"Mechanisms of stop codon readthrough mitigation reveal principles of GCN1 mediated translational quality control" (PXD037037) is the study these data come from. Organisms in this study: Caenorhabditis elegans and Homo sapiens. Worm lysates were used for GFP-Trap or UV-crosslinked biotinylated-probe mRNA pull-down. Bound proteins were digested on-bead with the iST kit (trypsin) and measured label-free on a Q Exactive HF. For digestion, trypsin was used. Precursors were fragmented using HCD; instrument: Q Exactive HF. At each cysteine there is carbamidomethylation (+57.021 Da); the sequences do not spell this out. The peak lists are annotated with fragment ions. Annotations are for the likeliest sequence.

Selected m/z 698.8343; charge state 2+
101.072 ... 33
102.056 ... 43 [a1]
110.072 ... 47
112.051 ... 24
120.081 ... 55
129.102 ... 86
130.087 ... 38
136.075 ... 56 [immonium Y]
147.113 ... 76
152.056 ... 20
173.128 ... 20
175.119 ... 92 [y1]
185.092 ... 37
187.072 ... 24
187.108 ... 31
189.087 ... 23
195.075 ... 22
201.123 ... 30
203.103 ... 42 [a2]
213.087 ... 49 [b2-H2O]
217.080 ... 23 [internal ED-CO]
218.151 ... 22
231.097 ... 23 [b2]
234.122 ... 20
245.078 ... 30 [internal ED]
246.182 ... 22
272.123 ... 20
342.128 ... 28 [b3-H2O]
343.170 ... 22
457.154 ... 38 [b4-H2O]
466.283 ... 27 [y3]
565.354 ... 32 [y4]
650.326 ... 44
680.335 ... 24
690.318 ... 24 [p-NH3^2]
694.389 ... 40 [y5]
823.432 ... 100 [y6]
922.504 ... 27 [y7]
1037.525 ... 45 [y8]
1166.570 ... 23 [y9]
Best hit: ETEDVEEVYKR - almost certain
Elemental formula: C59H93N15O24
Error: +1.6 ppm
Matched intensity: 50%
Bonds covered: 8 of 10
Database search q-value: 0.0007
Organism: Caenorhabditis elegans
Measured neutral mass: 1395.654 Da